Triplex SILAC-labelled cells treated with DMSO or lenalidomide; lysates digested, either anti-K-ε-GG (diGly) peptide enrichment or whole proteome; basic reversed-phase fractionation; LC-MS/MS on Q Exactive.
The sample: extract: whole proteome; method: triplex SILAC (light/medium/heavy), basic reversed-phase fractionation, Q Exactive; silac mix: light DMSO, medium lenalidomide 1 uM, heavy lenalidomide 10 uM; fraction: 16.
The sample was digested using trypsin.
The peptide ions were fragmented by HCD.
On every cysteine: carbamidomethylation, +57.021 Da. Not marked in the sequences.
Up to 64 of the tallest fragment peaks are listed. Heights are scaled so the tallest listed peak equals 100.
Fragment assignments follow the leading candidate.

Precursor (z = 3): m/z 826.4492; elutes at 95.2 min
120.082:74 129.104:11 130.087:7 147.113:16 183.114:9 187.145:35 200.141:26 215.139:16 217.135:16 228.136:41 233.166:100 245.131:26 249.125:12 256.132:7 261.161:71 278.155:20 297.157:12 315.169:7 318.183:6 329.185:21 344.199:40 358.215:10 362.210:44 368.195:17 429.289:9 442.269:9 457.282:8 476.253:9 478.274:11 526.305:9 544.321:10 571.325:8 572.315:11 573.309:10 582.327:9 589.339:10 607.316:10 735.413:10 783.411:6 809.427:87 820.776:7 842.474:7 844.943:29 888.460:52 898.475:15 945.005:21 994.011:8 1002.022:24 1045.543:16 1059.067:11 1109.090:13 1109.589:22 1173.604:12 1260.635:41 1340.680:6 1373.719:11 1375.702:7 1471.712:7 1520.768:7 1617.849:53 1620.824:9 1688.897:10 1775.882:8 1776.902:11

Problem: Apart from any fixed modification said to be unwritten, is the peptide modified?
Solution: None to report.

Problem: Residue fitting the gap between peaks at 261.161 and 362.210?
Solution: Observed 101.049, residue mass 101.048, matched to threonine (T).

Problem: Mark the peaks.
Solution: [(233.17, "a2"), (809.43, "y13++"), (120.08, "immonium F"), (261.16, "b2"), (1617.85, "y13"), (888.46, "y15++"), (362.21, "b3"), (1260.64, "y10"), (228.14, "internal LN"), (344.20, "b3-H2O"), (187.15, "internal TL-CO"), (844.94, "y14++"), (245.13, "internal PF"), (200.14, "internal LN-CO"), (1002.02, "y17++"), (1109.59, "y19++ M+1"), (945.01, "y16++"), (329.19, "internal TLN"), (278.16, "y2"), (217.14, "internal PF-CO"), (147.11, "y1"), (215.14, "internal TL"), (1045.54, "y8"), (898.48, "y7"), (1109.09, "y19++"), (249.13, "internal FT"), (1173.60, "y9"), (297.16, "internal NLS-H2O"), (478.27, "y4"), (129.10, "y1-H2O"), (1373.72, "y11"), (572.32, "b5-NH3"), (358.22, "internal PFI"), (573.31, "internal PFISQ"), (735.41, "y6"), (1688.90, "y14"), (607.32, "y5"), (589.34, "b5"), (442.27, "internal TLNL"), (476.25, "internal FTLN"), (457.28, "b4-H2O"), (571.33, "b5-H2O"), (130.09, "y1-NH3"), (820.78, "precursor-NH3+++"), (842.47, "b8-H2O"), (256.13, "internal SAP"), (315.17, "internal NLS")]

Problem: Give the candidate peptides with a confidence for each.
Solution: IFTLNLSAPFISQFYKESLMK (99%)

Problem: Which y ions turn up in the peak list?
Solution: y1, y2, y4, y5, y6, y7, y8, y9, y10, y11, y13, y14, y15, y16, y17 and y19.